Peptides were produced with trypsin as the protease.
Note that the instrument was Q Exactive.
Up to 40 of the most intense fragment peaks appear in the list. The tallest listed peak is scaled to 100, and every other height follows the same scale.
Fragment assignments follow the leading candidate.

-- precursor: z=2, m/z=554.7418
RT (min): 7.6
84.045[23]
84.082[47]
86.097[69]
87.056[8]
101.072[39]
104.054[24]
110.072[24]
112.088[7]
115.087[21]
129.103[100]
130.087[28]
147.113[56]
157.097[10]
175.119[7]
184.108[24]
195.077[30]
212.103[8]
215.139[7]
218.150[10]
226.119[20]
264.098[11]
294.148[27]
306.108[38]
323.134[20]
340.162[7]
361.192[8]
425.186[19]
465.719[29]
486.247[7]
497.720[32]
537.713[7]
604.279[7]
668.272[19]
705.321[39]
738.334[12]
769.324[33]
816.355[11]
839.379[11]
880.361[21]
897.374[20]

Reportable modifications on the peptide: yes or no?
Yep: oxidation on M8.

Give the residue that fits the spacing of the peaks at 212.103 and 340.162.
Spacing 128.059 -> glutamine (Q), residue mass 128.059.

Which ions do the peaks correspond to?
Imm-E-H2O 84.045, Imm-K-NH3 84.082, a1 87.056, Imm-Q 101.072, Imm-M 104.054, y1-H2O 129.103, y1-NH3 130.087, y1 147.113, a2 184.108, b2-NH3 195.077, b2 212.103, int. PQ 226.119, y2 294.148, b3-NH3 323.134, b3 340.162, y3-CH4SO 361.192, y3 425.186, y8-CH4SO²⁺ 465.719, y8²⁺ 497.720, y5-CH4SO 604.279, y5 668.272, y6-CH4SO 705.321, y6 769.324, y7-NH3 880.361, y7 897.374

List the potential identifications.
NPQTNEMM[+15.9949]K
How sure: 0.95

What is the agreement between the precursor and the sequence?
The theoretical value, m/z 554.7417, yields a relative error of +0.2 ppm.

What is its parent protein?
DNA-binding protein HU (hup, Q1DCD2), residues 62 to 70.